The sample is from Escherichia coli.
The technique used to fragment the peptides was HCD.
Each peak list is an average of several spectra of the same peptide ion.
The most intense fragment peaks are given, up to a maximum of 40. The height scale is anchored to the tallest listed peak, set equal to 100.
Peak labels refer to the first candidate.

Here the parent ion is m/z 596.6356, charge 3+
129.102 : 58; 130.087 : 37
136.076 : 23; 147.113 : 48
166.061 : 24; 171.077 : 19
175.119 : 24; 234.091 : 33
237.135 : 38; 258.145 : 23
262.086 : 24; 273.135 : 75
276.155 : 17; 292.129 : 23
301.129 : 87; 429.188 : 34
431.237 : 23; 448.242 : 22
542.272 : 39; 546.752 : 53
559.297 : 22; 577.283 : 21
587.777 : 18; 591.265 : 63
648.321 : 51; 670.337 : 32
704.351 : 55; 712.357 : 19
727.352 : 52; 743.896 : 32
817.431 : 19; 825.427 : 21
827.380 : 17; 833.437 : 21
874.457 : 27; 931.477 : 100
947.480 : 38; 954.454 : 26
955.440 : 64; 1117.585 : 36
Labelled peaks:
147.113  y1
276.155  y2
448.242  y4
577.283  y5
648.321  y6
301.129  b2
429.188  b4
542.272  b5
670.337  b6
727.352  b7
129.102  y1-H2O
130.087  y1-NH3
258.145  y2-H2O
712.357  b13-H2O++
273.135  a2
292.129  internal YGA
136.076  imm Y
Matches:
1. HYGALQGLNK(cm)AETAEK (confidence 99%)
Formula: C77H122N22O27 | Explained intensity: 45% | Bonds covered: 10 of 15 | Residues whose order the peaks leave open: H1-Y2, G3-A4, L8-K10, T13-A14